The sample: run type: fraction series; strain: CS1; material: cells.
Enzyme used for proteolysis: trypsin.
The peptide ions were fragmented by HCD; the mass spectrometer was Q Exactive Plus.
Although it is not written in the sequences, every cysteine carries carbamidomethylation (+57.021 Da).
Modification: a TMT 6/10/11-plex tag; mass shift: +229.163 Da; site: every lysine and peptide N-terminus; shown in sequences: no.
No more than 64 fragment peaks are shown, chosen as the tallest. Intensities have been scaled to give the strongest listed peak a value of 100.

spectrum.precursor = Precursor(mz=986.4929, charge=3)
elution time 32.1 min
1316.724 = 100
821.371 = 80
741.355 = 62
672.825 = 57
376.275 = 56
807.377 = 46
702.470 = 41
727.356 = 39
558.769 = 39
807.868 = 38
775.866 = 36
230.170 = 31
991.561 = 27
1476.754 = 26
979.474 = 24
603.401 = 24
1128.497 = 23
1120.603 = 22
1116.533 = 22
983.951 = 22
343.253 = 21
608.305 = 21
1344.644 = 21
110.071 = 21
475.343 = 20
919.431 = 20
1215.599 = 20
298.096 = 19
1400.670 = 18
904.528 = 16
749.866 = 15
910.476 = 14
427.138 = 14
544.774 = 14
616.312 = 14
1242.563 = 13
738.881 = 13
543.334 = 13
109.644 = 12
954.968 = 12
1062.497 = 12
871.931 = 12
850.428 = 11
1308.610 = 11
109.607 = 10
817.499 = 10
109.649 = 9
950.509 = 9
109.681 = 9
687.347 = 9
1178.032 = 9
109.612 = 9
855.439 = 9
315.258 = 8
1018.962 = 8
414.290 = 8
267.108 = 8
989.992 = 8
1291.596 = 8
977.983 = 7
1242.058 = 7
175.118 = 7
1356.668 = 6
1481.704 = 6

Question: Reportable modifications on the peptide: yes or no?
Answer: No, none.

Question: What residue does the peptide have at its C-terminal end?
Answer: That is lysine (K).

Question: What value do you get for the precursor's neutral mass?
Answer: The neutral mass is 2956.457 Da, from (m/z − 1.00728) × 3.

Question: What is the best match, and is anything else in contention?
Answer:
1. IAEFCEHVEHCPVESSDVQVK - near certain

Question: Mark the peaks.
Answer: 376.275 [y1], 475.343 [y2], 603.401 [y3], 702.470 [y4], 817.499 [y5], 904.528 [y6], 991.561 [y7], 1120.603 [y8], 1316.724 [y10], 1476.754 [y11], 738.881 [y11++], 871.931 [y13++], 989.992 [y15++], 343.253 [b1], 414.290 [b2], 543.334 [b3], 850.428 [b5], 979.474 [b6], 1116.533 [b7], 558.769 [b7++], 1215.599 [b8], 608.305 [b8++], 1344.644 [b9], 672.825 [b9++], 1481.704 [b10], 741.355 [b10++], 821.371 [b11++], 919.431 [b13++], 983.951 [b14++], 1128.497 [b17++], 1178.032 [b18++], 1242.058 [b19++], 1291.596 [b20++], 315.258 [a1], 267.108 [internal EH], 298.096 [internal HC], 427.138 [internal CEH], 110.071 [imm. H], 230.170 [whole tag], 1242.563 [b19++ 13C]

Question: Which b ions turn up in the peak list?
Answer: b1, b2, b3, b5, b6, b7, b8, b9, b10, b11, b13, b14, b17, b18, b19 and b20.

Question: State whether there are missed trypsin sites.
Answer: Zero.